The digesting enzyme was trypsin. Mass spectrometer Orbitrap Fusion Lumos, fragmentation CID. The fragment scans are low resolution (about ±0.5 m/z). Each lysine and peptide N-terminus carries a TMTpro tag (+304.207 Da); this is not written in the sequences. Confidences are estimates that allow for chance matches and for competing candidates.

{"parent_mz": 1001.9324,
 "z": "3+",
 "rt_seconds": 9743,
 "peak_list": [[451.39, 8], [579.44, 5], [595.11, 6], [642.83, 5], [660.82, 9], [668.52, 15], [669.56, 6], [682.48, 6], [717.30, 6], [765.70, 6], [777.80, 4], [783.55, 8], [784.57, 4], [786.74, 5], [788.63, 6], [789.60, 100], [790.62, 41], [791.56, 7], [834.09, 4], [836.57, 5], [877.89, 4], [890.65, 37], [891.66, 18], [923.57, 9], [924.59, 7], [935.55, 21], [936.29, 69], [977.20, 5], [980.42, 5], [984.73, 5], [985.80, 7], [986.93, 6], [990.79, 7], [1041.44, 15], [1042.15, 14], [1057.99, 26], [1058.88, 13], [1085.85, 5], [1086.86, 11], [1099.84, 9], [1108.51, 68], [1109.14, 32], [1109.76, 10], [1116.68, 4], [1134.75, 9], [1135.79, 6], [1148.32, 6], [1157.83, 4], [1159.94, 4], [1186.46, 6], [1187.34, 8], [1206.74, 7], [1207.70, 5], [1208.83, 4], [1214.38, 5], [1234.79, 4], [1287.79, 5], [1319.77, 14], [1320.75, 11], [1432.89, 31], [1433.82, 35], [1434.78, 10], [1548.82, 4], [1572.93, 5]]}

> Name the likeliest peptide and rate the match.
YSLPASPSVILPIQVMLTPLQK
Certainty: 99%

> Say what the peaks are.
y4 789.60
b18(2+) 1108.51
y4 13C 790.62
y5 890.65
b11 1432.89
b17(2+) 1057.99
b15(2+) 935.55
y5 13C 891.66
b3 668.52
y16(2+) 1041.44
b10 1319.77
b10 13C 1320.75
b6 923.57
y7 1134.75
y1 451.39
b9 1206.74
b6 13C 924.59
y7 13C 1135.79
b3 13C 669.56
b9 13C 1207.70
y2 579.44
b5 836.57
y11(2+) 786.74
y7-H2O 1116.68
y12-H2O(2+) 834.09

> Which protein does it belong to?
RAD50-interacting protein 1 (RINT1, Q6NUQ1), residues 294 to 315.

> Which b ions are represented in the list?
b3, b5, b6, b9, b10, b11, b15, b17 and b18.